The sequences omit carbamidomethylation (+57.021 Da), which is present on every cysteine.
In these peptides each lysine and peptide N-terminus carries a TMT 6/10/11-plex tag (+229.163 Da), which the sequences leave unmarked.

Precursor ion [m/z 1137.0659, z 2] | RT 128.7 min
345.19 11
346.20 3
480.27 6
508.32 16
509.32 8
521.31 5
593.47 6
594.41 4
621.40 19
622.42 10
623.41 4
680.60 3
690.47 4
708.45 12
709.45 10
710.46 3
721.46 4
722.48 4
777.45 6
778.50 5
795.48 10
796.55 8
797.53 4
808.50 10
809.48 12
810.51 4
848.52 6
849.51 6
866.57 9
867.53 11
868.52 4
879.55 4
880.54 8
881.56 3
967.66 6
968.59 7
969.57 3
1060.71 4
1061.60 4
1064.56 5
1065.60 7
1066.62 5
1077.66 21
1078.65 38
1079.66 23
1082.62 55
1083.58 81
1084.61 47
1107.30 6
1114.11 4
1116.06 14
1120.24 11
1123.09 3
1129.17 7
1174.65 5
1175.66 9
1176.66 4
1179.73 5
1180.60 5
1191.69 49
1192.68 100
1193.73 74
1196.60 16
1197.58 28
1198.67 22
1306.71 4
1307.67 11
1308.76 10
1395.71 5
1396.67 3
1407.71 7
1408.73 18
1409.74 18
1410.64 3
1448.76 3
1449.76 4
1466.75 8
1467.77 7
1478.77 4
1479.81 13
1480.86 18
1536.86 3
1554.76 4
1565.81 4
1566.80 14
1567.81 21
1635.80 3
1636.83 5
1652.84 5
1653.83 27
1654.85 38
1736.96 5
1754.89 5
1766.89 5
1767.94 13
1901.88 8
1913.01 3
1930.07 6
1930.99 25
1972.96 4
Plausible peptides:
#1 DYLSSATDNPTASSLFAQR [0.99]
Elemental formula: C95[13C]4H154N25[15N]O35
Theoretical neutral mass: 2272.1174 Da
Share of listed intensity explained: 27%
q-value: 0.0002
Source protein: Unconventional myosin-Ig (MYO1G, B0I1T2)
Species: Homo sapiens
Observed mass: 2272.117 Da
Residues the ladder does not order: P10-T11, S14-L15, F16-R19
Ion assignments: 345.19 b1 | 480.27 a2 | 508.32 b2 | 521.31 y4 | 593.47 a3 | 621.40 b3 | 690.47 b4-H2O | 708.45 b4 | 721.46 y6 | 777.45 b5-H2O | 795.48 b5 | 808.50 y7 | 848.52 b6-H2O | 866.57 b6 | 879.55 y8 | 967.66 b7 | 1064.56 b8-H2O | 1065.60 b8-NH3 | 1066.62 b8-NH3 M+1 | 1077.66 y10 | 1082.62 b8 | 1174.65 y11-NH3 | 1179.73 b9-NH3 | 1191.69 y11 | 1196.60 b9 | 1306.71 y12 | 1407.71 y13 | 1448.76 b12-NH3 | 1449.76 b12-NH3 M+1 | 1478.77 y14 | 1565.81 y15 | 1635.80 y16-NH3 | 1652.84 y16

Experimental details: Source organism: Homo sapiens. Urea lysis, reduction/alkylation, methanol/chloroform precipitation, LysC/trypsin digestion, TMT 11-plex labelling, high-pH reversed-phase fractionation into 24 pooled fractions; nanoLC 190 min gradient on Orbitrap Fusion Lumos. Sample conditions: run type: fraction series; strain: Jurkat; material: cells; health: T-cell acute lymphoblastic leukemia cell line; time: 4 hours; tmt channels: vehicle (DMSO) x3, ALV1 1 µM, ALV2 1 µM; fraction: 22. Protease used: trypsin. The instrument in this experiment was Orbitrap Fusion Lumos; ions were fragmented by CID. Fragments were measured at unit resolution, so match them within 0.5 m/z.